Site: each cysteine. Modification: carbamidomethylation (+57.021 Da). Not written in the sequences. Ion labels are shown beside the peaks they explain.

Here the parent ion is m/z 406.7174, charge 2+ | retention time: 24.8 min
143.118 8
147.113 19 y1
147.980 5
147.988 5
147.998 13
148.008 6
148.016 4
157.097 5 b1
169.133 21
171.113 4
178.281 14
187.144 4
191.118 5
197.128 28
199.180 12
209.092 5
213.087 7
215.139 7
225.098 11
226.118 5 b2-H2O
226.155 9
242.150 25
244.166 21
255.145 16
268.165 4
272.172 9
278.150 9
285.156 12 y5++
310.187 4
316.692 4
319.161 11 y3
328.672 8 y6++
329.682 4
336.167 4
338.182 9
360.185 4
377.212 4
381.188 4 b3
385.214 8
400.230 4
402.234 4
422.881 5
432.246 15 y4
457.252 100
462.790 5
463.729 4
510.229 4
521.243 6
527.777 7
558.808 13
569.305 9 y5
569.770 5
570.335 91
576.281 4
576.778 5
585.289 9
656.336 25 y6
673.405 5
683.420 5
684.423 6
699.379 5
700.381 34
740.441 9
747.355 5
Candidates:
* [Carbamyl]-LSHIGDK, tentative
* [Carbamyl]-LSHLGDK, tentative
Mass alone cannot separate the I and L versions.

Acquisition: The study covers Homo sapiens and Mus musculus. Enzymatic digestion was performed using trypsin. Measured on Orbitrap Fusion Lumos (HCD).